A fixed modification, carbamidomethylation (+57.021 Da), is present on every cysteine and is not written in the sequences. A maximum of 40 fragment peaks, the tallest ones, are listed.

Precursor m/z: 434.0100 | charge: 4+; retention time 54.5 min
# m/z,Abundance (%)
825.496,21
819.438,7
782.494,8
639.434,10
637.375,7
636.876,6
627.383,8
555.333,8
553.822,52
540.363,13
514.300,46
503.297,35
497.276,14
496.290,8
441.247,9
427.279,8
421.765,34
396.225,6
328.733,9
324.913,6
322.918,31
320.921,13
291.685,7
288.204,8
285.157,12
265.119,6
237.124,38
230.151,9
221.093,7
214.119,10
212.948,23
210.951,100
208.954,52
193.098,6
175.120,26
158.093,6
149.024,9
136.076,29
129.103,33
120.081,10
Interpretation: TKVNALTYGEVLRLR - secure, 99%
Mods: none; Error: +6.5 ppm; Share of listed intensity explained: 57%; Source protein: Engulfment and cell motility protein 3 (ELMO3, Q96BJ8); Location: 491-505
Peaks accounted for:
- immonium Y, 136.076
- y1-NH3, 158.093
- y1, 175.120
- int(YG-CO), 193.098
- int(VN), 214.119
- int(YG), 221.093
- b2, 230.151
- int(TY-CO), 237.124
- int(TY), 265.119
- int(VNA), 285.157
- y2, 288.204
- y5++, 328.733
- y7++, 421.765
- y3-NH3, 427.279
- b5-H2O, 496.290
- b5-NH3, 497.276
- y8++, 503.297
- b5, 514.300
- y4-NH3, 540.363
- y9++, 553.822
- b6, 627.383
- y11-H2O++, 636.876
- y11-NH3++, 637.375
- y5-NH3, 639.434
- y7-NH3, 825.496

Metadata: Material from Homo sapiens was analysed. The proteins underwent trypsin digestion. MS2 fragmentation method: HCD.